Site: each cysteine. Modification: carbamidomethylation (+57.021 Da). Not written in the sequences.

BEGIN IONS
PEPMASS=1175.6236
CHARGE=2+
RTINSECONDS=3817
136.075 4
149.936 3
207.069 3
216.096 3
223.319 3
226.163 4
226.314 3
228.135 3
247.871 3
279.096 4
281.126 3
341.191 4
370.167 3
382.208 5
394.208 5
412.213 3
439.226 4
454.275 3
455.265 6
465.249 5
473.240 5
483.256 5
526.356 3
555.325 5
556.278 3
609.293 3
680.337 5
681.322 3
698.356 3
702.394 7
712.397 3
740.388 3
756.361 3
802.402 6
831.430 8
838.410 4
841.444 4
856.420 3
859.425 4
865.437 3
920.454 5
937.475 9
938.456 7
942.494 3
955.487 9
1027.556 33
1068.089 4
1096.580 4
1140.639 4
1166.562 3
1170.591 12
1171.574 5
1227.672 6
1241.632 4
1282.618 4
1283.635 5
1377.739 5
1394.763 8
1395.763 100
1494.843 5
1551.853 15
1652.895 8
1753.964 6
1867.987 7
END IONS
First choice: ASGPGLNTTGVPASLPVEFTIDAK[Label:13C(6)15N(2)] (99%)
Chemical formula: C98[13C]6H168N24[15N]2O35 | Calculated monoisotopic mass: 2349.2307 Da | Matched intensity: 72% | Bonds covered: 18 of 23 | Source protein: Filamin-A (FLNA, P21333) | Organism: Homo sapiens
Assigned peaks: b3 (216.096), y2 (226.163), int. LN (228.135), y3 (341.191), b5 (370.167), int. PGLN (382.208), y4 (454.275), a6 (455.265), b6-H2O (465.249), int. PVEF (473.240), b6 (483.256), y5 (555.325), b8-H2O (680.337), b8-NH3 (681.322), b8 (698.356), y6 (702.394), y7 (831.430), b10-H2O (838.410), b10 (856.420), b11-H2O (937.475), b11-NH3 (938.456), b11 (955.487), y9 (1027.556), y21++ (1068.089), y22++ (1096.580), y10 (1140.639), y11 (1227.672), y13-H2O (1377.739), y13 (1395.763), y14 (1494.843), y15 (1551.853), y16 (1652.895), y17 (1753.964), y18 (1867.987)

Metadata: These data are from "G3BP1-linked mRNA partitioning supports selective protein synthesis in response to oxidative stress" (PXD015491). The sample was prepared from Homo sapiens. The study asks how the stress granule nucleator G3BP1 partitions mRNAs and proteins under arsenite-induced oxidative stress in prostate cancer PC-3 cells. For proteomics, APEX proximity labelling compared heavy SILAC cells expressing APEX-G3BP1 with light SILAC cells expressing empty APEX vector, with or without arsenite. Biotinylated proteins were pulled down with streptavidin and the light and heavy samples were mixed per run. SILAC (13C6-Arg, D4-Lys); APEX-G3BP1 or empty-vector APEX biotin-tyramide/H2O2 proximity labelling; streptavidin bead pull-down; light and heavy pull-downs mixed; Orbitrap Fusion Lumos LC-MS/MS. Digestion was done with trypsin. Spectra from Orbitrap Fusion Lumos, fragmentation method HCD.